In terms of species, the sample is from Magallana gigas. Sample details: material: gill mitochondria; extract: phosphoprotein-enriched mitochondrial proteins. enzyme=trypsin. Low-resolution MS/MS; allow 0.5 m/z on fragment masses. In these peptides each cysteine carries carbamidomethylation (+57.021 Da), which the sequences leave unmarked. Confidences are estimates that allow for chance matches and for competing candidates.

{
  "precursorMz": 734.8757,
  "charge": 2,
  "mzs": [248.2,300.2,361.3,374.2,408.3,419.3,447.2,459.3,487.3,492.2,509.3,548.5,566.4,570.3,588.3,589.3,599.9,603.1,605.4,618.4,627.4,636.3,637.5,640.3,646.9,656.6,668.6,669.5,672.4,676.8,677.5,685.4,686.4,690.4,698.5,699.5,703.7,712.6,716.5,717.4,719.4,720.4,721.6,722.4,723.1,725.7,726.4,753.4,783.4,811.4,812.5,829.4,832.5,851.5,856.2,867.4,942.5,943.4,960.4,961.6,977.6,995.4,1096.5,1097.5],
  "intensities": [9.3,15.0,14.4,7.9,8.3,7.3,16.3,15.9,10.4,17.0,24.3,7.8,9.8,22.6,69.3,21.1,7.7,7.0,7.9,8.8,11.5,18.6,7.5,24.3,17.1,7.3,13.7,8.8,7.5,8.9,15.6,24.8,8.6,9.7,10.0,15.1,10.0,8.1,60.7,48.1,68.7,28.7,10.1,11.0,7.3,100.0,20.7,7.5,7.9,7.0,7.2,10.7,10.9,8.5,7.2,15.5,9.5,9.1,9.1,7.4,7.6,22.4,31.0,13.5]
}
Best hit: TGTLTQNIMTFNK (confidence 99%)
PTMs: none
Backbone bonds with an ion: 8 of 12
Protein: Phospholipid-transporting ATPase (A0A8W8I593)
Position in protein: 406-418
Measured neutral mass: 1467.737 Da
Stretches of unproven order: T1-T3, F11-K13
Fragment assignments: y3 (408.3); y4 (509.3); y5 (640.3); y6 (753.4); y7 (867.4); y8 (995.4); y9 (1096.5); y10(2+) (605.4); b7 (716.5); b8 (829.4); b9 (960.4); y4-17 (492.2); y8-18 (977.6); b8-18 (811.4); b8-17 (812.5); b9-18 (942.5); parent-18(2+) (725.7); y9+i (1097.5)